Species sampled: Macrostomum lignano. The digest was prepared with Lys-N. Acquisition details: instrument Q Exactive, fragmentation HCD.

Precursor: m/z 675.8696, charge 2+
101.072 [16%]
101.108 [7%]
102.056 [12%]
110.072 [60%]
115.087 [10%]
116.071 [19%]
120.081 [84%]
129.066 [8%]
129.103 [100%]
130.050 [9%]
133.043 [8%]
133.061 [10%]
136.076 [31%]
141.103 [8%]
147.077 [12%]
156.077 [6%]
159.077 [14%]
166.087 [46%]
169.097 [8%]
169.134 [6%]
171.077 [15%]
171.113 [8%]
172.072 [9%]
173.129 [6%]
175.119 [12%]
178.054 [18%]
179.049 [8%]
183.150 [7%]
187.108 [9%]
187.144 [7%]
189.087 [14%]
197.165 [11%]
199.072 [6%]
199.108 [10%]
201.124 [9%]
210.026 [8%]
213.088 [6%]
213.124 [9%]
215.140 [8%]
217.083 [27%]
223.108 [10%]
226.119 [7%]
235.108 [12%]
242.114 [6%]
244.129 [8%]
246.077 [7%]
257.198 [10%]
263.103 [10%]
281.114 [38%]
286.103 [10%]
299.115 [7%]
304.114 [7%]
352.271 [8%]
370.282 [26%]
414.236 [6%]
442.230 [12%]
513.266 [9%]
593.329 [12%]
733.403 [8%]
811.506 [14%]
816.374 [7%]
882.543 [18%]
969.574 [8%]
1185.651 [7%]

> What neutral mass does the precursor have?
Take the m/z, subtract 1.00728, multiply what remains by 2, and you get 1349.725 Da.

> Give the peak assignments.
120.081 = F immonium; 166.087 = y1; 281.114 = y2; 370.282 = b3; 882.543 = b9; 811.506 = b8; 593.329 = b12^2; 442.230 = internal PTSGV; 286.103 = internal STD-18; 257.198 = b2; 263.103 = y2-18; 513.266 = internal PTSGVA; 969.574 = b10; 244.129 = internal SGV; 352.271 = b3-18; 304.114 = internal STD; 1185.651 = b12; 226.119 = internal SGV-18; 101.108 = a1

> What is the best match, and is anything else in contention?
KKLPTSGVASTDF, probability 0.99